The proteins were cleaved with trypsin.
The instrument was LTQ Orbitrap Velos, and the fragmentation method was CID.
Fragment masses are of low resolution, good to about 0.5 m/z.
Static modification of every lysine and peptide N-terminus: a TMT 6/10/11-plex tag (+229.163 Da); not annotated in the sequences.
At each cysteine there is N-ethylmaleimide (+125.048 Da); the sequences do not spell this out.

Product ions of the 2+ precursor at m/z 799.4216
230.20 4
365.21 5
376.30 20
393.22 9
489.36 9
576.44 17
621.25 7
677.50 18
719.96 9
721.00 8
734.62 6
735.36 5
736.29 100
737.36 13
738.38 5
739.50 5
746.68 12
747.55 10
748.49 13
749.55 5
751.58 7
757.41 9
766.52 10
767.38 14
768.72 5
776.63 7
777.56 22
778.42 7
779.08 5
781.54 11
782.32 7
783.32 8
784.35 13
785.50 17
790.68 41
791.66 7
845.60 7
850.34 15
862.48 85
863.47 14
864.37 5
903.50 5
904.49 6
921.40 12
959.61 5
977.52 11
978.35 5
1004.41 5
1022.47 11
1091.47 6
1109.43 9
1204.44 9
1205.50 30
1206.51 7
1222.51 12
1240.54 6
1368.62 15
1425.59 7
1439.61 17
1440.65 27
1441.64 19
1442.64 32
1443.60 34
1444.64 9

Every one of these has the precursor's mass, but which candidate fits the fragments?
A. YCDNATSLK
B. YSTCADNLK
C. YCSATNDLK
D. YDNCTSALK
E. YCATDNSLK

Candidate A. For the b and y ions, the match counts are 16 for A, 6 for B, 9 for C, 8 for D and 10 for E.

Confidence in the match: firm
Peak annotations: {"b3": 736.29, "y6": 862.48, "prec-H2O^2+": 790.68, "y8 or b8-NH3": 1205.50, "y1": 376.30, "y4": 677.50, "y3": 576.44, "b4": 850.34, "y6 M+1": 863.47, "y5": 748.49, "b3 M+1": 737.36, "b5": 921.40, "b8": 1222.51, "b6": 1022.47, "y7": 977.52, "b7": 1109.43, "b1": 393.22, "y2": 489.36, "b2": 621.25, "y6-NH3": 845.60, "b7-H2O": 1091.47, "b5-NH3": 904.49, "y5 M+1": 749.55, "y7 M+1": 978.35, "b5-H2O": 903.50, "a1": 365.21, "b6-H2O": 1004.41, "y7-H2O": 959.61}